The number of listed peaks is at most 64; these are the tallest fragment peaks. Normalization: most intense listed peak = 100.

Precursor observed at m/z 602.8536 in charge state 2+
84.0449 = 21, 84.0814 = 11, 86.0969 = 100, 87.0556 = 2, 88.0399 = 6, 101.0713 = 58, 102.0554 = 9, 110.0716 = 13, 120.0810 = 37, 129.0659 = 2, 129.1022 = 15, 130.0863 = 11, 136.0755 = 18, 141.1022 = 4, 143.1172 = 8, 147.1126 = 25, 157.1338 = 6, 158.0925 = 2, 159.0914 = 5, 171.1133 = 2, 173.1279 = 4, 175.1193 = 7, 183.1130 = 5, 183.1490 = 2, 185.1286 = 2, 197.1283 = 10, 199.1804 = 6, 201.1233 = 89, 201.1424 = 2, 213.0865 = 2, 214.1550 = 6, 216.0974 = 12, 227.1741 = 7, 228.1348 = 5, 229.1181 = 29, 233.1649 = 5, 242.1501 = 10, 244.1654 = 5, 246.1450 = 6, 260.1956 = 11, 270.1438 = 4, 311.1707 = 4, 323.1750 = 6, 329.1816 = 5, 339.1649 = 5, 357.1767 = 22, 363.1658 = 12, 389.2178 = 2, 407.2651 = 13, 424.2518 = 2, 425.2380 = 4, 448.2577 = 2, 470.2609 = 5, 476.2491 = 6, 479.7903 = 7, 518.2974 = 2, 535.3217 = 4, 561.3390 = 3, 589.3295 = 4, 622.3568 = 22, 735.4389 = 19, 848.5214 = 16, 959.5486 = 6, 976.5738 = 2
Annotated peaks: y1 +K (147.11); y2 +L (260.20); y3 +F (407.27); y4 +Q (535.32); y5 +S (622.36); y6 +L (735.44); y7 +L (848.52); y8 +Q (976.57); b2 +DL (229.12); b3 +Q (357.18); b4 +L (470.26); y1-H2O (129.10); y1-NH3 (130.09); y4-NH3 (518.30); y8-NH3 (959.55); y8-H2O++ (479.79); b3-H2O (339.16); a1 (88.04); a2 (201.12); a3 (329.18); int LL-CO (199.18); int LQ-CO (214.16); int SQ (216.10); int LL (227.17); int LQ (242.15); int SQF (363.17); int QFL (389.22); int LSQF (476.25); immonium Q-NH3 (84.04); immonium K-NH3 (84.08); immonium L/I (86.10); immonium Q (101.07); immonium F (120.08)
Peptide call: DLQLLSQFLK
Assignment confidence: 99%
Elemental formula: C56H93N13O16 | Monoisotopic mass: 1203.6863 Da | Share of listed intensity explained: 80% | Bonds covered: 8 of 9 | Protein match: Adhesion G-protein coupled receptor G1 (ADGRG1, Q9Y653) | Protein positions: 182-191 | Species: Homo sapiens | Measured neutral mass: 1203.693 Da

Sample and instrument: Origin (species): Homo sapiens. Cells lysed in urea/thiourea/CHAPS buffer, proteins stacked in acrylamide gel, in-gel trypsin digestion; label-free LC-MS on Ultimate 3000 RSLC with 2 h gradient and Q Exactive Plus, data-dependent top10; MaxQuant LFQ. Recorded for this sample: strain: SW1710; material: cultured cells; genotype: empty vector control; health: urothelial carcinoma; medium: DMEM GlutaMAX with 10% fetal calf serum. Protease used: trypsin. Fragmentation technique: HCD.